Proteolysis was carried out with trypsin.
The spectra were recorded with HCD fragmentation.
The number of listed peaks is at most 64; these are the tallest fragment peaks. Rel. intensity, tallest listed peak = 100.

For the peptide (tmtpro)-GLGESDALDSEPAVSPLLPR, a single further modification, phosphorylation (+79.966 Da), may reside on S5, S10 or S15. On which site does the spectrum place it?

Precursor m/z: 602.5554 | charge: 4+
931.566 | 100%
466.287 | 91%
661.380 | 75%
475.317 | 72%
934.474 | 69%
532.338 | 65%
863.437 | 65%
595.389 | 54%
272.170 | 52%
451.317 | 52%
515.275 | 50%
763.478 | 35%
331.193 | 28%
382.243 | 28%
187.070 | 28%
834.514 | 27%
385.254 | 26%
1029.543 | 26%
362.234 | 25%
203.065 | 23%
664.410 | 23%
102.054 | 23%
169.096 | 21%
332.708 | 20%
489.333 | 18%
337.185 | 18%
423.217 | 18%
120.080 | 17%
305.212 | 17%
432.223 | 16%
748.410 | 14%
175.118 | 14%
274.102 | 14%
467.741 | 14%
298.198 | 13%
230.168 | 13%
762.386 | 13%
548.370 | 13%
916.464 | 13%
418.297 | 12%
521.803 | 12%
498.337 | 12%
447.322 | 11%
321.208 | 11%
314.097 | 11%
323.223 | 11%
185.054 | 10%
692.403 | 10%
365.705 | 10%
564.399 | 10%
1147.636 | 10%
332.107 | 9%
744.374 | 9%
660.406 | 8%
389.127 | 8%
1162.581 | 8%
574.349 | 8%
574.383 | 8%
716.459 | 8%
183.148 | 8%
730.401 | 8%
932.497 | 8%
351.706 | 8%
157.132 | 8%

Answer: S15 ((tmtpro)-GLGESDALDSEPAVS(ph)PLLPR). The evidence from y9^2 at 515.275, y6 at 762.386 and y8 at 932.497 fits S15 and not S10. The fragment evidence, y9^2 at 515.275, b6 at 863.437 and b7 at 934.474, agrees with S15 but not with S5.

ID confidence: 99%
Ion assignments: 175.118 is y1; 272.170 is y2; 385.254 is y3; 498.337 is y4; 595.389 is y5; 298.198 is y5^2; 762.386 is y6; 932.497 is y8; 1029.543 is y9; 515.275 is y9^2; 362.234 is b1; 475.317 is b2; 532.338 is b3; 661.380 is b4; 748.410 is b5; 863.437 is b6; 934.474 is b7; 1162.581 is b9; 664.410 is y6-98; 744.374 is y6-18; 332.708 is y6-98^2; 763.478 is y7-98; 382.243 is y7-98^2; 834.514 is y8-98; 931.566 is y9-98; 466.287 is y9-98^2; 1147.636 is y11-98; 730.401 is b5-18; 916.464 is b7-18; 447.322 is a2; 169.096 is internal PA; 185.054 is internal SD-18; 187.070 is internal GE; 203.065 is internal SD; 274.102 is internal GES; 314.097 is internal ESD-18; 332.107 is internal ESD; 389.127 is internal GESD; 102.054 is imm E; 305.212 is cleaved tag